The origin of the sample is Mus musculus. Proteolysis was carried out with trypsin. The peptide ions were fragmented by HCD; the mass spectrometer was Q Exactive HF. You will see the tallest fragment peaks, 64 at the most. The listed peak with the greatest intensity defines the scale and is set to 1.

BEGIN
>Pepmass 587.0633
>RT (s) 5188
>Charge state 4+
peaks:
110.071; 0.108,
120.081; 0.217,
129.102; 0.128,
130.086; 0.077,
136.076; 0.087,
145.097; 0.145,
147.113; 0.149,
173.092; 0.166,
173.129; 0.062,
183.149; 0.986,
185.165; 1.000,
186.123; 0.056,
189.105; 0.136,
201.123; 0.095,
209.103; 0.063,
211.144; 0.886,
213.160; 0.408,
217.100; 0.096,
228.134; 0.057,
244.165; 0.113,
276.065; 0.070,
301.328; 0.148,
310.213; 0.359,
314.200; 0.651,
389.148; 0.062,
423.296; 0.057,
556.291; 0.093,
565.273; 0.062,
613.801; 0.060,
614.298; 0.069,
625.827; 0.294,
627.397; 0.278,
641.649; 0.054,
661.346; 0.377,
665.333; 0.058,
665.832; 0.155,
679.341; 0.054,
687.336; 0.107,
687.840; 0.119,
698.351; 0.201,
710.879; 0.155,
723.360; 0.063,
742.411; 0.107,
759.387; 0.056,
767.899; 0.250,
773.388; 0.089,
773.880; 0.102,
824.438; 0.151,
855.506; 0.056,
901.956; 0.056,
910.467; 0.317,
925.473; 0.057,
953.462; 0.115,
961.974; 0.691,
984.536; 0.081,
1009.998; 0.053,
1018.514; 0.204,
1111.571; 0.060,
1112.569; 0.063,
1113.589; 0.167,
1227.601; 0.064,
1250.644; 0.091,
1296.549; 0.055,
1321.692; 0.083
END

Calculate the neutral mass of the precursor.
2344.224 Da, i.e. (m/z − 1.00728) × 4.

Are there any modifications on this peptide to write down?
No, none.

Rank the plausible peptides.
PLVLCGDLNVAHEEIDLRNPK (confident, 99%)

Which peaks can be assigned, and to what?
185.165 (internal LV-CO), 183.149 (a2), 211.144 (b2), 961.974 (y17(2+)), 314.200 (y5(2+)), 213.160 (internal LV), 661.346 (y11(2+)), 310.213 (b3), 910.467 (y16(2+)), 625.827 (y10(2+)), 627.397 (y5), 767.899 (y13(2+)), 1018.514 (y18(2+)), 698.351 (b7), 1113.589 (y9), 710.879 (y12(2+)), 824.438 (y14(2+)), 147.113 (y1), 189.105 (internal LC-CO), 129.102 (y1-H2O), 953.462 (y17-NH3(2+)), 244.165 (y2), 110.071 (imm H), 742.411 (y6), 217.100 (internal LC), 1250.644 (y10), 1321.692 (y11), 984.536 (y8), 130.086 (y1-NH3), 276.065 (internal CGD), 209.103 (internal AH), 389.148 (internal LCGD), 925.473 (b9), 228.134 (internal LN), 423.296 (b4), 855.506 (y7), 901.956 (y16-NH3(2+)), 759.387 (y13-NH3(2+)), 679.341 (y18(3+)), 641.649 (y17(3+)), 1009.998 (y18-NH3(2+))

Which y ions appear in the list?
y1, y2, y5, y6, y7, y8, y9, y10, y11, y12, y13, y14, y16, y17 and y18.

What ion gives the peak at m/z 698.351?
That's b7 at m/z 698.351, in other words the first 7 residues (PLVLCGD), charge 1+.

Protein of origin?
DNA repair nuclease/redox regulator APEX1 (Apex1, P28352), residues 203 to 223.